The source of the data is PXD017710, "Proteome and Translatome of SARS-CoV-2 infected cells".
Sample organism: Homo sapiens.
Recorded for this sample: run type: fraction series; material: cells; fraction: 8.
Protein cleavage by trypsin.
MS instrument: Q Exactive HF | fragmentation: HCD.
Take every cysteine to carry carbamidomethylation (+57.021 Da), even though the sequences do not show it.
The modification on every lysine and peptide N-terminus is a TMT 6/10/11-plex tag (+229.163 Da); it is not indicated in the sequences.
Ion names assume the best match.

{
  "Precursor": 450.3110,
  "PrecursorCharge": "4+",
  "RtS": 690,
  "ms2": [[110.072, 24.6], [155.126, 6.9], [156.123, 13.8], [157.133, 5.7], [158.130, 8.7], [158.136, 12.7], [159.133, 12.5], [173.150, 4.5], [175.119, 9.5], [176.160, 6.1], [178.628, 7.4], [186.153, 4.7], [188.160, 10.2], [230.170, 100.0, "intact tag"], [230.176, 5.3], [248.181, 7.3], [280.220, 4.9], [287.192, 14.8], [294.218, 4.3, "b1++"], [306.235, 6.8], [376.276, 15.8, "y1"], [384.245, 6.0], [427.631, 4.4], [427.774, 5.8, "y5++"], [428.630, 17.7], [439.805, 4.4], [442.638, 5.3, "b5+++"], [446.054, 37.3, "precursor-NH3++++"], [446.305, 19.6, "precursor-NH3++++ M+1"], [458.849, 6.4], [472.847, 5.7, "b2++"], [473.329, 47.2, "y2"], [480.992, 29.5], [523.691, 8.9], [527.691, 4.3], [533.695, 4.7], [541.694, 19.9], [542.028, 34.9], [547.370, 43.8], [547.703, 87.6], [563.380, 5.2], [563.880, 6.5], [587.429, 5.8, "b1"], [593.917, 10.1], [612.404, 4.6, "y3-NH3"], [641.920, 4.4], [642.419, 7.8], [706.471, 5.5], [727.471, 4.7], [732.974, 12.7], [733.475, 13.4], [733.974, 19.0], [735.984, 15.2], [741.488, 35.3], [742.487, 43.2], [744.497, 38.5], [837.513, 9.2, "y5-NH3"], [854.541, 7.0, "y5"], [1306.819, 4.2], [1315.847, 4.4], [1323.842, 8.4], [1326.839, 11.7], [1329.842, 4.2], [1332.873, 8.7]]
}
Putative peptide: KKPQRPK - 0.95
Modified residues: only the fixed ones
Elemental formula: C71[13C]16H152N18[15N]4O17
Monoisotopic mass: 1797.2124 Da
Matched intensity: 28%
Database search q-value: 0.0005
Protein's organism: Homo sapiens
Neutral mass: 1797.215 Da
Residues the ladder does not order: P3-R5